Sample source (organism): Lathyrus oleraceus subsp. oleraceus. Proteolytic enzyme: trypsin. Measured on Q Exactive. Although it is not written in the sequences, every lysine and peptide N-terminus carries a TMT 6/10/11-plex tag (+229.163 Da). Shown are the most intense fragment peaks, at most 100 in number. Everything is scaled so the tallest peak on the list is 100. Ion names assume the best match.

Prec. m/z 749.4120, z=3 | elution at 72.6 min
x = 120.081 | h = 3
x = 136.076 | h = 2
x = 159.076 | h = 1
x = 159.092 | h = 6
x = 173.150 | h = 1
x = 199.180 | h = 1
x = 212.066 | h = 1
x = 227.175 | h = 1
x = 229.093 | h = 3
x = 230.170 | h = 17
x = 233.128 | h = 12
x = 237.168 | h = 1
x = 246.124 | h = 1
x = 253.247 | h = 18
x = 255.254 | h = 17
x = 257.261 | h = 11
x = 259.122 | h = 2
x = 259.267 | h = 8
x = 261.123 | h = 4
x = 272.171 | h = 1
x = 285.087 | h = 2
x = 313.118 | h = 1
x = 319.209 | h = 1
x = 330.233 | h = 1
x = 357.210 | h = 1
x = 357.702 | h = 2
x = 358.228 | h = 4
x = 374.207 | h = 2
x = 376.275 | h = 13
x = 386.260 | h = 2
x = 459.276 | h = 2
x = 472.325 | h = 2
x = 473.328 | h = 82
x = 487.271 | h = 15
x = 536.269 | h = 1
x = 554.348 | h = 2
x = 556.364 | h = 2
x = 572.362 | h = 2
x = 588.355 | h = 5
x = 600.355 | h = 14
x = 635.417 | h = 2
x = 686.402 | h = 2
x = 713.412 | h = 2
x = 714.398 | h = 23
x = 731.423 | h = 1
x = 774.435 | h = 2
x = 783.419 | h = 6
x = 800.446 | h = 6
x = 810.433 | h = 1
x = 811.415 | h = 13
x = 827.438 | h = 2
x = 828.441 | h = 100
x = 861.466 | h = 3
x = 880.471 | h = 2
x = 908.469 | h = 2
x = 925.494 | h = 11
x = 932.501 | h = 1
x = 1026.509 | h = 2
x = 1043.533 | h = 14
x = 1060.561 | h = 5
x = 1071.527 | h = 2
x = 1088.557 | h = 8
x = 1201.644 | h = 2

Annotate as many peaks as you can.
y1 +K 376.275
y2 +P 473.328
y2(2+) 237.168
y3 +D 588.355
y4 +W 774.435
y5 +S 861.466
y6 +A 932.501
b1 +Q 358.228
b2 +E 487.271
b3 +L 600.355
b4 +N 714.398
b5 +N 828.441
b6 +P 925.494
b7 +Y 1088.557
b8 +L 1201.644
b5-H2O 810.433
b5-NH3 811.415
b6-NH3 908.469
b7-NH3 1071.527
a1 330.233
a2 459.276
a3 572.362
a4 686.402
a5 800.446
a7 1060.561
AS internal 159.076
LL-CO internal 199.180
LL internal 227.175
NN internal 229.093
PY-CO internal 233.128
PY internal 261.123
PYL internal 374.207
imm Y 136.076
imm W 159.092
whole tag 230.170

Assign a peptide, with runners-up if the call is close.
* QELNNPYLLASWDPK: high

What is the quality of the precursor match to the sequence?
Using the theoretical m/z of 749.4122, one obtains an error of -0.3 ppm.

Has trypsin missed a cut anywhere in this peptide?
Zero.

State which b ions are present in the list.
b1, b2, b3, b4, b5, b6, b7 and b8.